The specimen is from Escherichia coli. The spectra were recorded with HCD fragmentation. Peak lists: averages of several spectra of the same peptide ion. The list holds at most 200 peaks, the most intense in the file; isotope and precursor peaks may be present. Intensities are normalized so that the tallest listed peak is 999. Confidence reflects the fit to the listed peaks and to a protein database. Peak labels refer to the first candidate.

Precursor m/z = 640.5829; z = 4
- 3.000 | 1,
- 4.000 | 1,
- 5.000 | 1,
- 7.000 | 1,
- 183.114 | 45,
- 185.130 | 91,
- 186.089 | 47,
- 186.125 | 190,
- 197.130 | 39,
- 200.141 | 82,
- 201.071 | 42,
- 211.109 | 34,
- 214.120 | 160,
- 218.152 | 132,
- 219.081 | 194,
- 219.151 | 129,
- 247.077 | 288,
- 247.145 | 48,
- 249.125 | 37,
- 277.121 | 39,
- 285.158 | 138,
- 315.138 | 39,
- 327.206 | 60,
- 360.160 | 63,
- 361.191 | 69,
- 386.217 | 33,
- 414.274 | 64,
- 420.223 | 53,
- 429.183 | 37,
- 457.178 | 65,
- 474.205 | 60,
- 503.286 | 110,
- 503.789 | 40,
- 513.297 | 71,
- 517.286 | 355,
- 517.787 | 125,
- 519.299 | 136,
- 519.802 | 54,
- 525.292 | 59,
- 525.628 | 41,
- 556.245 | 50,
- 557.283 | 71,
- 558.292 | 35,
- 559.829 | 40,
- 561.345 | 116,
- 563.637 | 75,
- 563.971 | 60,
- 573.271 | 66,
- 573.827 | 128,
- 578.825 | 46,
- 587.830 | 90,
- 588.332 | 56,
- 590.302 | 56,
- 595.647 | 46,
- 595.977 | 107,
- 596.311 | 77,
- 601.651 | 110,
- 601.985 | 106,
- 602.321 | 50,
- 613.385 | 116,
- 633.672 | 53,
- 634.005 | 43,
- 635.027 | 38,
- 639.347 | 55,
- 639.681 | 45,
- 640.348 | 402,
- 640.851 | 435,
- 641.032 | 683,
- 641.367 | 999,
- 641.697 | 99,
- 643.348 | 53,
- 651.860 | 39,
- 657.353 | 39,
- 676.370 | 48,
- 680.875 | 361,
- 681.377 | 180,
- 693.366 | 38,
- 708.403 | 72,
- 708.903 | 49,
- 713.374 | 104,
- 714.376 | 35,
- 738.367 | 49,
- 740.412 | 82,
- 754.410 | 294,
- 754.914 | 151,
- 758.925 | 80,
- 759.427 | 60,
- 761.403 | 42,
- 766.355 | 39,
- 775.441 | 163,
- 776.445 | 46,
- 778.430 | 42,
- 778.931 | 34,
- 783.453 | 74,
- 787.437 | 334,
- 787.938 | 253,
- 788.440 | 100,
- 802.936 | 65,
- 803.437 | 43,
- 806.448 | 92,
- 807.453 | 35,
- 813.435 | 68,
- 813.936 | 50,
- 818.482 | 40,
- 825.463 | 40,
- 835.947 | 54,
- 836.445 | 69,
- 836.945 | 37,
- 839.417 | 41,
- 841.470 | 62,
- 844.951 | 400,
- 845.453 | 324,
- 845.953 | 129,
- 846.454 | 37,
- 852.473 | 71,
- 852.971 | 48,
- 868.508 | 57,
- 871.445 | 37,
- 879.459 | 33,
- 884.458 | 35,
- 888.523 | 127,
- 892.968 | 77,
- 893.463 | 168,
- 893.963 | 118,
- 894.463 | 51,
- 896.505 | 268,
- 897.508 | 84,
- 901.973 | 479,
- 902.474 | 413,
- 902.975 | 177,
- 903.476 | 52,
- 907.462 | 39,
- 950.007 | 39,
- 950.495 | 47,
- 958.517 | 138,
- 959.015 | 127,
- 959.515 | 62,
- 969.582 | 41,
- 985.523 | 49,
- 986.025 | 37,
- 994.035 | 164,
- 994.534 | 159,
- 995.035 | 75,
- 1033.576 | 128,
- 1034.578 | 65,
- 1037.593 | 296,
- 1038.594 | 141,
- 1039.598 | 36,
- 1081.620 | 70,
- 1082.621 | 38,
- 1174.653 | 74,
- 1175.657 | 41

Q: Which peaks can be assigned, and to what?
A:
420.223 y4
557.283 y5
713.374 y7
841.470 y8
1037.593 y10
519.299 y10++
1174.653 y11
587.830 y11++
651.860 y12++
708.403 y13++
758.925 y14++
787.437 y15++
525.292 y15+++
844.951 y16++
563.637 y16+++
901.973 y17++
601.651 y17+++
958.517 y18++
994.035 y19++
247.077 b2
360.160 b3
474.205 b4
573.271 b5
871.445 b8
578.825 y11-H2O++
643.348 y12-NH3++
778.430 y15-H2O++
835.947 y16-H2O++
836.445 y16-NH3++
892.968 y17-H2O++
893.463 y17-NH3++
950.007 y18-NH3++
985.523 y19-NH3++
457.178 b4-NH3
556.245 b5-NH3
219.081 a2
185.130 int(AL)
186.125 int(KG)
197.130 int(PV)
214.120 int(NV)
285.158 int(NVA)
327.206 int(INV)
519.802 y10++ isotope
525.628 y15+++ isotope
558.292 y5 isotope
563.971 y16+++ isotope
588.332 y11++ isotope
601.985 y17+++ isotope
602.321 y17+++ 2nd isotope
708.903 y13++ isotope
714.376 y7 isotope
759.427 y14++ isotope
778.931 y15-H2O++ isotope
787.938 y15++ isotope
788.440 y15++ 2nd isotope
836.945 y16-NH3++ isotope
845.453 y16++ isotope
845.953 y16++ 2nd isotope
846.454 y16++ 3rd isotope
893.963 y17-NH3++ isotope
894.463 y17-NH3++ 2nd isotope
902.474 y17++ isotope
902.975 y17++ 2nd isotope
903.476 y17++ 3rd isotope
950.495 y18-NH3++ isotope
959.015 y18++ isotope
959.515 y18++ 2nd isotope
986.025 y19-NH3++ isotope
994.534 y19++ isotope
995.035 y19++ 2nd isotope
1038.594 y10 isotope
1039.598 y10 2nd isotope
1175.657 y11 isotope

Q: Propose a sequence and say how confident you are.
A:
1. N[+0.9840]MINVALNN[+0.9840]GTLQHPVKGVHTGSR, probability 98%

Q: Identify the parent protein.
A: Small ribosomal subunit protein uS5 (rpsE, P0A7W1), residues 70 to 93.

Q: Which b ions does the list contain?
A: b2, b3, b4, b5 and b8.

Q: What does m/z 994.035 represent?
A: m/z 994.035, ion y19++, the last 19 residues (ALNNGTLQHPVKGVHTGSR), charge 2+.

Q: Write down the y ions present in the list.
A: y4, y5, y7, y8, y10, y11, y12, y13, y14, y15, y16, y17, y18 and y19.